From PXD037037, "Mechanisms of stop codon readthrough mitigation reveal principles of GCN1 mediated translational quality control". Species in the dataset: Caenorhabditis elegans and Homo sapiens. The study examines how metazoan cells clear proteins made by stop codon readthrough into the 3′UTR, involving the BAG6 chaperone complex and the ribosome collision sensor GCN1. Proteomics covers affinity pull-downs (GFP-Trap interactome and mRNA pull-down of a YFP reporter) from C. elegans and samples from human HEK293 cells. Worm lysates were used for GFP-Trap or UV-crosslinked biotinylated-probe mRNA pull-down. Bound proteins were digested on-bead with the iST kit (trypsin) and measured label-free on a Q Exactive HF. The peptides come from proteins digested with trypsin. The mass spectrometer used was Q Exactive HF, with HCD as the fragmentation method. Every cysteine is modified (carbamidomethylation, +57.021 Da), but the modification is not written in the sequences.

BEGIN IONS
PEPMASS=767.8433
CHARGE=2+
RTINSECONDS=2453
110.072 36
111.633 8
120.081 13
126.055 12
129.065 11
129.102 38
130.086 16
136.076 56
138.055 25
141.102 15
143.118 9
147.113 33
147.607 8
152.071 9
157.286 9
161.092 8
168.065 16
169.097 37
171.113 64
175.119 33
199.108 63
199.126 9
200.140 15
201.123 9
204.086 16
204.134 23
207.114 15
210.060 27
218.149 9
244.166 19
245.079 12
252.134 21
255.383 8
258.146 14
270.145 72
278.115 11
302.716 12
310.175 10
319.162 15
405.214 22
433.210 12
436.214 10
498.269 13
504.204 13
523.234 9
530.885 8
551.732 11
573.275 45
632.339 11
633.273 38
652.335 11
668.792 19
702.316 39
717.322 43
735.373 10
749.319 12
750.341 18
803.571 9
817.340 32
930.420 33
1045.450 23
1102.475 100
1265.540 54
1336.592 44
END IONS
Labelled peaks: imm H (110.072), imm Y (136.076), PA-CO internal (141.102), PA internal (169.097), a2 (171.113), y1 (175.119), b2 (199.108), b3-H2O (252.134), b3 (270.145), a4 (405.214), b4 (433.210), y4 (436.214), y9^2 (523.234), y5 (573.275), y11^2 (633.273), y12^2 (668.792), y6 (702.316), y13^2 (717.322), y7 (817.340), y8 (930.420), y9 (1045.450), y10 (1102.475), y11 (1265.540), y12 (1336.592)
Match: TPAYGDLDEHSSSR
P(correct): 99%
Explained intensity: 62%; Protein match: Transcription elongation factor SPT5 (spt-5, Q21338); Residues: 853-866; Precursor neutral mass: 1533.672 Da; Stretches of unproven order: none